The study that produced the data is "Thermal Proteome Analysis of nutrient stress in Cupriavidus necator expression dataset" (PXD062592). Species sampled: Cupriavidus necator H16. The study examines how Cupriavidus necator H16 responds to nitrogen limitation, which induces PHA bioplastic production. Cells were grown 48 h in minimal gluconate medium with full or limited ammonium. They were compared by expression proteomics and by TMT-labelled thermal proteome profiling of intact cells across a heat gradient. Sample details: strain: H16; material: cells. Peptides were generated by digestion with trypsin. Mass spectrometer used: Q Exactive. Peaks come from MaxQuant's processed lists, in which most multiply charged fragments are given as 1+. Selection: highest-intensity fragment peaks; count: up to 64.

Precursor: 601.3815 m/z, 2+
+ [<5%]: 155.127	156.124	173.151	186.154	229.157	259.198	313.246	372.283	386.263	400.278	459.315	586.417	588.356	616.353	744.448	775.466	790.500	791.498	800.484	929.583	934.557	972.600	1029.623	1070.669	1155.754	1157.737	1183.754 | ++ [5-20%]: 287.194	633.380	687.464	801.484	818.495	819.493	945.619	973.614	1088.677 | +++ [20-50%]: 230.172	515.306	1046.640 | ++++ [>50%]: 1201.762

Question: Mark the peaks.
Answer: {"229.157": "y2+ +PL", "586.417": "y3+ +K(tmt)", "687.464": "y4+ +T", "287.194": "b1+ +(tmt)-G", "400.278": "b2+ +I", "515.306": "b3+ +D", "616.353": "b4+ +T", "973.614": "b5+ +K(tmt)", "1070.669": "b6+ +P", "259.198": "a1+", "372.283": "a2+", "588.356": "a4+", "945.619": "a5+", "1201.762": "precursor+", "230.172": "whole tag"}

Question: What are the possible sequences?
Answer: (tmt)-GIDTK(tmt)PL
Estimated confidence: 99%

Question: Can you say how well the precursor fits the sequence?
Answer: The calculated m/z comes out at 601.3815, for an error of +0.1 ppm.

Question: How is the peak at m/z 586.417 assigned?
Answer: You are looking at y3+ at m/z 586.417, which corresponds to the last 3 residues (KPL), charge 1+.

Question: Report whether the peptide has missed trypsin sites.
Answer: Zero missed sites.